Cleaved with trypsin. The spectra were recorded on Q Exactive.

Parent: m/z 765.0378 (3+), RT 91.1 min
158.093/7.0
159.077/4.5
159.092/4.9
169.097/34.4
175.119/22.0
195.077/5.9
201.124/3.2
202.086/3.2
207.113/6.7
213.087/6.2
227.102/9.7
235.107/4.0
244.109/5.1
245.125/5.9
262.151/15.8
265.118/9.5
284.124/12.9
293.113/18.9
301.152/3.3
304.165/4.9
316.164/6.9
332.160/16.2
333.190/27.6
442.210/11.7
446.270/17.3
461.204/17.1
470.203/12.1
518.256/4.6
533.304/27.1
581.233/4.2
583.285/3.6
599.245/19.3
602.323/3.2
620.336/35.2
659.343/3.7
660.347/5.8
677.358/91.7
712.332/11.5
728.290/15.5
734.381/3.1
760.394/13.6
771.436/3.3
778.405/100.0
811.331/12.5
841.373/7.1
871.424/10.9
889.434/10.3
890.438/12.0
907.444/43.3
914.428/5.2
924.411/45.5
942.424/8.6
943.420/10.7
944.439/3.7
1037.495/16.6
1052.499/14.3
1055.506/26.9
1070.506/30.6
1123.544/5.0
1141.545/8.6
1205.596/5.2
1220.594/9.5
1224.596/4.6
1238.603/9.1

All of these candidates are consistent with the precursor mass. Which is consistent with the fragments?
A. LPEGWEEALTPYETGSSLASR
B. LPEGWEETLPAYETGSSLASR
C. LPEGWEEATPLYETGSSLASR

B, i.e. LPEGWEETLPAYETGSSLASR. Per candidate, the matched b and y ions number 13 for A, 17 for B and 13 for C.

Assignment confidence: confident
Ions assigned:
| m/z | ion |
|---|---|
| 778.405 | y8 |
| 677.358 | y7 |
| 924.411 | b8-H2O |
| 907.444 | y9 |
| 620.336 | y6 |
| 169.097 | int(PA) |
| 1070.506 | y10 |
| 333.190 | y3 |
| 533.304 | y5 |
| 1055.506 | b9 |
| 175.119 | y1 |
| 599.245 | int(PEGWE) |
| 293.113 | int(YE) |
| 446.270 | y4 |
| 461.204 | int(PAYE) |
| 1037.495 | b9-H2O |
| 332.160 | int(PAY) |
| 262.151 | y2 |
| 728.290 | int(PEGWEE) |
| 1052.499 | y10-H2O |
| 760.394 | y8-H2O |
| 284.124 | int(PEG) |
| 470.203 | int(PEGW) |
| 712.332 | b6 |
| 889.434 | y9-H2O |
| 227.102 | int(PE) |
| 265.118 | int(YE-CO) |
| 1220.594 | y12-H2O |
| 1238.603 | y12 |
| 942.424 | b8 |
| 1141.545 | y11 |
| 841.373 | b7 |
| 158.093 | y1-NH3 |
| 316.164 | y3-NH3 |
| 207.113 | int(AY-CO) |
| 245.125 | y2-NH3 |
| 914.428 | a8 |
| 244.109 | int(GW) |
| 1123.544 | y11-H2O |
| 159.092 | immonium W |
| 159.077 | int(TG) |
| 235.107 | int(AY) |
| 659.343 | y7-H2O |
| 583.285 | b5 |
| 602.323 | y6-H2O |
| 201.124 | int(SL) |